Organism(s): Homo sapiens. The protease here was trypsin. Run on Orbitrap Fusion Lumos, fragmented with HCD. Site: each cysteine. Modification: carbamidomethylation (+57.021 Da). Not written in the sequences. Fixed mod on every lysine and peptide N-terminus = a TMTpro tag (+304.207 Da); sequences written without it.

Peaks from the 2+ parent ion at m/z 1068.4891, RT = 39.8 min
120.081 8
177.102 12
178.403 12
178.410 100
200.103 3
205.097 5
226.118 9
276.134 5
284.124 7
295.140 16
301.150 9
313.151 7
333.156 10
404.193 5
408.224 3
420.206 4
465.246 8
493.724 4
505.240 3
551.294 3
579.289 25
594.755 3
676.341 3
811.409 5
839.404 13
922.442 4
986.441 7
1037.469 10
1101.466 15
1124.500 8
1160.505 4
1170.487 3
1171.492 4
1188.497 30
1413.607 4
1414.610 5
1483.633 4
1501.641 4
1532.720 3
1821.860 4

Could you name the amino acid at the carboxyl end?
T = threonine.

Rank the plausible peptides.
CNPYM(ox)DSPQSIGFQAT
Conf.: secure, 99%
Other candidates: none

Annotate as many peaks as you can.
120.081 imm(F), 295.140 int. SPQ-H2O, 301.150 y3-H2O, 313.151 int. SPQ, 333.156 int. GFQ, 404.193 int. GFQA, 465.246 b1, 505.240 y5-H2O, 551.294 a2, 579.289 b2, 676.341 b3, 811.409 a4, 839.404 b4, 922.442 b5-CH4SO, 986.441 b5, 1037.469 b6-CH4SO, 1101.466 b6, 1124.500 b7-CH4SO, 1160.505 a7, 1170.487 b7-H2O, 1171.492 b7-H2O isotope, 1188.497 b7, 1413.607 b9, 1414.610 b9 isotope